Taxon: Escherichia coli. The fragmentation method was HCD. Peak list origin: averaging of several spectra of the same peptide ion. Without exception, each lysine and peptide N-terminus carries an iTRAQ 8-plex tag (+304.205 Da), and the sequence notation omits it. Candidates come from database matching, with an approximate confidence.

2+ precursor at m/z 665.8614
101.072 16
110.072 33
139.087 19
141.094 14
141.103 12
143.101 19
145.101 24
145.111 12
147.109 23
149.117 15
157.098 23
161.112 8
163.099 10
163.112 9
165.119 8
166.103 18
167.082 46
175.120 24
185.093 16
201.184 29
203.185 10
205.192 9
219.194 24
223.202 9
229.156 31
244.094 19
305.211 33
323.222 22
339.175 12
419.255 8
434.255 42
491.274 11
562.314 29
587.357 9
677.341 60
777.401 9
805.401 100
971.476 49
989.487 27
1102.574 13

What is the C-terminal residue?
Proline, written P.

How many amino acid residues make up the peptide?
10 residues long.

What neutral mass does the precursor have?
The m/z less the proton mass (1.00728), all multiplied by 2, is 1329.708 Da.

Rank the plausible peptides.
EGADQPSILP
Match confidence: 0.99

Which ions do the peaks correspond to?
805.401: b5, 677.341: b4, 971.476: b7-H2O, 167.082: int(PS-H2O), 434.255: b1, 305.211: tag ion, 229.156: y2, 562.314: b3, 989.487: b7, 157.098: int(PS-CO), 244.094: int(DQ), 101.072: imm Q, 185.093: int(PS), 1102.574: b8, 491.274: b2, 777.401: a5